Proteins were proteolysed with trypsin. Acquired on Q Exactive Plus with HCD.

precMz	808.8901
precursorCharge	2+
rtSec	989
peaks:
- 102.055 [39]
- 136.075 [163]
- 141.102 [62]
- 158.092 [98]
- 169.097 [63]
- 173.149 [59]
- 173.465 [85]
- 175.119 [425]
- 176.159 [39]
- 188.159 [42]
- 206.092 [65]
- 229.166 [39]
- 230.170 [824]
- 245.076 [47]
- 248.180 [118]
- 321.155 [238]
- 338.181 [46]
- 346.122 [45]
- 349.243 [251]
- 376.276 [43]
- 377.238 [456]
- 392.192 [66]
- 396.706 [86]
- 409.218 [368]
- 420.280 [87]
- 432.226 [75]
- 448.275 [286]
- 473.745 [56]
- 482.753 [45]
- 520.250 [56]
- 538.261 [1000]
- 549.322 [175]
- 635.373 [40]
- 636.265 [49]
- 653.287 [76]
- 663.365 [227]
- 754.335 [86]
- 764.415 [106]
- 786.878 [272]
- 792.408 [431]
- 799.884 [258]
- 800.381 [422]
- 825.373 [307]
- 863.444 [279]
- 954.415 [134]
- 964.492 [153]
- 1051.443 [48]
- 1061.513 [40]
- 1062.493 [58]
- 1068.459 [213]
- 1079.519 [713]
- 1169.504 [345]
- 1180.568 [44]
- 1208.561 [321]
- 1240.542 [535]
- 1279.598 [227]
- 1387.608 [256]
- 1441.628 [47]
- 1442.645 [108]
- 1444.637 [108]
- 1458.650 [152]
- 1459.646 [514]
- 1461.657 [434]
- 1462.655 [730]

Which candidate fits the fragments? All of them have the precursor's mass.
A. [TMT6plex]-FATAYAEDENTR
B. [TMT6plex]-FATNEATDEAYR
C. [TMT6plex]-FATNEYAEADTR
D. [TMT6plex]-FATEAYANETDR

Answer: B, [TMT6plex]-FATNEATDEAYR. Ion matches (b and y): 8 for A, 21 for B, 12 for C and 8 for D.

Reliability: very strong
What each peak is:
* 538.261 = y4
* 230.170 = intact tag
* 1079.519 = b8
* 1240.542 = y11
* 377.238 = b1
* 792.408 = b5
* 175.119 = y1
* 800.381 = prec-NH3 2+
* 409.218 = y3
* 1169.504 = y10
* 1208.561 = b9
* 825.373 = y7
* 448.275 = b2
* 863.444 = b6
* 799.884 = prec-H2O 2+
* 349.243 = a1
* 321.155 = y2-NH3
* 663.365 = b4
* 1279.598 = b10
* 1068.459 = y9
* 549.322 = b3
* 136.075 = imm(Y)
* 964.492 = b7
* 954.415 = y8
* 764.415 = a5
* 158.092 = y1-NH3
* 420.280 = a2
* 754.335 = y6
* 653.287 = y5
* 392.192 = y3-NH3
* 1062.493 = b8-NH3
* 520.250 = y4-H2O
* 636.265 = y5-NH3
* 245.076 = int. DE
* 338.181 = y2
* 346.122 = int. TDE
* 1180.568 = a9
* 1061.513 = b8-H2O
* 635.373 = a4
* 102.055 = imm(E)